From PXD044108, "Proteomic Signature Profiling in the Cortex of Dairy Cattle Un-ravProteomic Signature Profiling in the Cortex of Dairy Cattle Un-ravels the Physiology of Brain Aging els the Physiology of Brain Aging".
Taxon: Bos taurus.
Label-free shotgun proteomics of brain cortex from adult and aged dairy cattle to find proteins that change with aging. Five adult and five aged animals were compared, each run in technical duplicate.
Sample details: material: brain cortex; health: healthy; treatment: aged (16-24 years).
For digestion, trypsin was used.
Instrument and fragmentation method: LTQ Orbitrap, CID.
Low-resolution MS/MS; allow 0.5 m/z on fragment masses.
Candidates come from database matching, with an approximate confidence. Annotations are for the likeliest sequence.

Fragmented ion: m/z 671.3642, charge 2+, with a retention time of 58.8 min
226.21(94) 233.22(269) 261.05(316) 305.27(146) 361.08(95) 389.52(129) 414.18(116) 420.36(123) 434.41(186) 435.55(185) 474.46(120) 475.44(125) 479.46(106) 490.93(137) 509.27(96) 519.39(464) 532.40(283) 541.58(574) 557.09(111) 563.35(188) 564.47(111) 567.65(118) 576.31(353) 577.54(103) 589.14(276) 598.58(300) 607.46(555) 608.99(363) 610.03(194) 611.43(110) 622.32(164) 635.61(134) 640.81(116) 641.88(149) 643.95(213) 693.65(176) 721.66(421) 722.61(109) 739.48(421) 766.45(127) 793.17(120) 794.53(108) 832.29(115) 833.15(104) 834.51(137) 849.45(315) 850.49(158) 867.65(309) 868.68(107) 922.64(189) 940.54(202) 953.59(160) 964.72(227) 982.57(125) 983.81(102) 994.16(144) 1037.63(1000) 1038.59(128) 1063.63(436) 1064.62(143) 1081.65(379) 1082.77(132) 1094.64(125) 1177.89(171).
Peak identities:
m/z 305.27: y(3)+
m/z 420.36: y(4)+
m/z 576.31: y(5)+
m/z 739.48: y(6)+
m/z 867.65: y(7)+
m/z 434.41: y(7)++
m/z 982.57: y(8)+
m/z 1081.65: y(9)+
m/z 541.58: y(9)++
m/z 475.44: b(4)+
m/z 766.45: b(6)+
m/z 922.64: b(7)+
m/z 1037.63: b(8)+
m/z 519.39: b(8)++
m/z 1094.64: b(9)+
m/z 233.22: a(2)+
m/z 868.68: y(7)+ isotope
m/z 1038.59: b(8)+ isotope
m/z 1082.77: y(9)+ isotope
Best hit: FIVDKYRDGTK
Est. probability: 99%
Mods: none; Calculated monoisotopic mass: 1340.7089 Da; Precursor mass error: +3.7 ppm; Intensity explained: 39%; Backbone bonds with an ion: 8 of 10; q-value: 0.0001; Protein match: 2',3'-cyclic-nucleotide 3'-phosphodiesterase (CNP, P06623); Position in protein: 49-59; Taxon: Bos taurus; Residues whose order the peaks leave open: F1-I2, T10-K11